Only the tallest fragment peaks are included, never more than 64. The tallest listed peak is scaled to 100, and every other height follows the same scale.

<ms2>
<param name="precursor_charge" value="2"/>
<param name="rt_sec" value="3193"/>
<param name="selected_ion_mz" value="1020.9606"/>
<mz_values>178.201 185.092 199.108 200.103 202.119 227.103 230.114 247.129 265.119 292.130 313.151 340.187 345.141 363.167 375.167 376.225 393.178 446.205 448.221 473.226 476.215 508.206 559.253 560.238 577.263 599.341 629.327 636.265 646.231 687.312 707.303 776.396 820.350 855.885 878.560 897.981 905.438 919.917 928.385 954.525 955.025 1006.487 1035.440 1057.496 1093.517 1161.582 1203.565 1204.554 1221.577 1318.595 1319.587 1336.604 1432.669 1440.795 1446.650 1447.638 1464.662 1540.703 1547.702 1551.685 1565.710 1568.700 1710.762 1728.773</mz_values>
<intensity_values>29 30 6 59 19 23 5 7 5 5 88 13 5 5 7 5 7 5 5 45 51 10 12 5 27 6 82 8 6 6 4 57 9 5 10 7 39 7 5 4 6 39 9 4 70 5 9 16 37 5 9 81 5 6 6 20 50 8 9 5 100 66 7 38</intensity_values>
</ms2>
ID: [Acetyl]-AAQYTQDQSTEFRPELD
Match probability: 0.99
Lower-ranked matches: none
Precursor error: -0.3 ppm
Matched intensity: 91%
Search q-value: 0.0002
Observed mass: 2039.907 Da
Residues the ladder does not order: A1-A2, P14-E15, L16-D17
Fragment matches:
- 185.092: b2
- 199.108: int. PE-CO
- 200.103: int. AQ
- 202.119: int. TQ-CO
- 227.103: int. PE
- 230.114: int. TQ
- 247.129: y2
- 265.119: int. YT
- 292.130: int. QY
- 313.151: b3
- 340.187: int. PEL
- 345.141: int. TQD
- 363.167: int. AQY
- 375.167: int. QYT-H2O
- 393.178: int. QYT
- 448.221: a4
- 473.226: y4
- 476.215: b4
- 508.206: int. YTQD
- 559.253: b5-H2O
- 560.238: b5-NH3
- 577.263: b5
- 629.327: y5
- 687.312: b6-H2O
- 776.396: y6
- 820.350: b7
- 855.885: y14-H2O++
- 905.438: y7
- 919.917: y15-H2O++
- 1006.487: y8
- 1035.440: b9
- 1093.517: y9
- 1203.565: y10-H2O
- 1204.554: y10-NH3
- 1221.577: y10
- 1318.595: y11-H2O
- 1319.587: y11-NH3
- 1336.604: y11
- 1446.650: y12-H2O
- 1447.638: y12-NH3
- 1464.662: y12
- 1540.703: a13
- 1547.702: y13-H2O
- 1551.685: b13-NH3
- 1565.710: y13
- 1568.700: b13
- 1710.762: y14-H2O
- 1728.773: y14

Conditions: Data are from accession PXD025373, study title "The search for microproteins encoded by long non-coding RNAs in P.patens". The sample material stems from Physcomitrium patens. Peptidomic mass spectrometry of the moss Physcomitrella patens was used to validate translation of small open reading frames predicted in long non-coding RNAs. Sample conditions: material: gametophore; extract: endogenous peptides. The peptides were measured without protease digestion. Measured on Q Exactive HF (HCD).